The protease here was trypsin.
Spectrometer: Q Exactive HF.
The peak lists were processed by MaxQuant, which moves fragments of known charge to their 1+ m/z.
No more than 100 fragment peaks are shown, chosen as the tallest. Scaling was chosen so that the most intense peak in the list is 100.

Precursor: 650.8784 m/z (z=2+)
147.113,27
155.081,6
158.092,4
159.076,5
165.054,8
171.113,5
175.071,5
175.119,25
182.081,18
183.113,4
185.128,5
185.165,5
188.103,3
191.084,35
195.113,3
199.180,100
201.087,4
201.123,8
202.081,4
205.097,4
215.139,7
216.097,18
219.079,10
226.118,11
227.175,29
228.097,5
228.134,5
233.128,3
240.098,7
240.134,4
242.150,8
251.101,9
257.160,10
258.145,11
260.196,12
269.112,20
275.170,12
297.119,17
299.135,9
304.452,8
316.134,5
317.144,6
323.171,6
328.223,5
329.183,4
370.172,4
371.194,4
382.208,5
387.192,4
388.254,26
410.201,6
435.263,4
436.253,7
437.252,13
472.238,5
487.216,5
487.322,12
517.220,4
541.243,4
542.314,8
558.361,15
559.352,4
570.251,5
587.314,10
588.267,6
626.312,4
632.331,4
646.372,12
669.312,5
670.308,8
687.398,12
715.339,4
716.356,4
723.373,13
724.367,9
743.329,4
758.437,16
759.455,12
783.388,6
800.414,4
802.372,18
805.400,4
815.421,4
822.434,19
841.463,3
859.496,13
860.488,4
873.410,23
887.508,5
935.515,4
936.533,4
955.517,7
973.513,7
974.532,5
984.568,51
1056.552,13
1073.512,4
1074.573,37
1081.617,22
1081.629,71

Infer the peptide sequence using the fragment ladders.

Precursor at m/z 650.8784 and 2+, hence neutral mass 1299.742 Da.

y series, C-terminal residue first, counted from water plus a proton (19.018):
y1 147.113: +128.095 = K
y2 275.170: +128.057 = Q
y3 388.254: +113.084 = L/I
y4 487.322: +99.068 = V
y5 558.361: +71.039 = A
y6 687.398: +129.037 = E
y7 758.437: +71.039 = A
y8 859.496: +101.059 = T
y10 1074.573: +215.077 = a gap that fits N + T, or Q + S (order open)
Step from the last y ion to MH+: 226.18 = a gap consistent with L/I + L/I

Reading from the N-terminal end, the b series starts at a proton (1.007):
b2 227.175: +226.168 = a gap consistent with L/I + L/I
b3 328.223: +101.048 = T

Joining the ladders at b 328.223 and y 859.496: 114.04 = N

Sequence with mass gaps: [226.168]TNTAEAVLQK. I and L are not distinguished.

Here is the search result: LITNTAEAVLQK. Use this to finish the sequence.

Gap 226.168 -> LI (226.168)
Total: 1299.740 Da calculated, 1299.742 Da from the precursor.

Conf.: 0.99
Fragment annotation:
y1 147.113
a2 199.180
b2 227.175
y2-H2O 257.160
y2-NH3 258.145
y2 275.170
int. TNT-H2O 299.135
int. TNT 317.144
b3 328.223
int. ITN 329.183
y3 388.254
y4 487.322
y5 558.361
y6 687.398
y7 758.437
y8-H2O 841.463
y8 859.496
y9-H2O 955.517
y10-H2O 1056.552
y10 1074.573